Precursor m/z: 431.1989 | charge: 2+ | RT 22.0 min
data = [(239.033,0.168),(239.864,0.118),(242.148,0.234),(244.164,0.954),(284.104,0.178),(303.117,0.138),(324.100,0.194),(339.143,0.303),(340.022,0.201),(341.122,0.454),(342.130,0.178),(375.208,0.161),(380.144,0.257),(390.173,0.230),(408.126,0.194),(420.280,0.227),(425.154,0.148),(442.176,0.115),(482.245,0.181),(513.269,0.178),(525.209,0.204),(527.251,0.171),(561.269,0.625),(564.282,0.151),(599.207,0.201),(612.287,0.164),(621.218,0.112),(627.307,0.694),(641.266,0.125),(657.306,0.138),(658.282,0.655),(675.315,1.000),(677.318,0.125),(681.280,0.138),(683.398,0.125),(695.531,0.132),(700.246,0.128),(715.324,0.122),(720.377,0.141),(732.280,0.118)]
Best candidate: WNGEMPK, very high, 98%
PTMs: none
Chemical formula: C38H56N10O11S
Calculated monoisotopic mass: 860.3851 Da
Mass error: -2.1 ppm
Backbone bonds with an ion: 4 of 6
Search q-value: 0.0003
Species: Caulobacter vibrioides
Observed mass: 860.383 Da
Residues the ladder does not order: G3-E4, P6-K7
Annotated peaks: y2 (244.164); b2-17 (284.104); b3-17 (341.122); y3 (375.208); y5 (561.269); y6-18 (657.306); y6-17 (658.282); y6 (675.315)

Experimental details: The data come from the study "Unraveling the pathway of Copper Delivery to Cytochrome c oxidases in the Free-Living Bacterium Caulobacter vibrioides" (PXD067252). Sampled organism(s): Caulobacter vibrioides NA1000. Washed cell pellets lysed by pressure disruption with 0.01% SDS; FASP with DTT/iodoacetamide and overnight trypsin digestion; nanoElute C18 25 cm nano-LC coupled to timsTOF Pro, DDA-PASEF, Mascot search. Sample conditions: strain: NA1000; material: whole cells. Protein digestion was performed with trypsin. Instrument of acquisition: timsTOF Pro.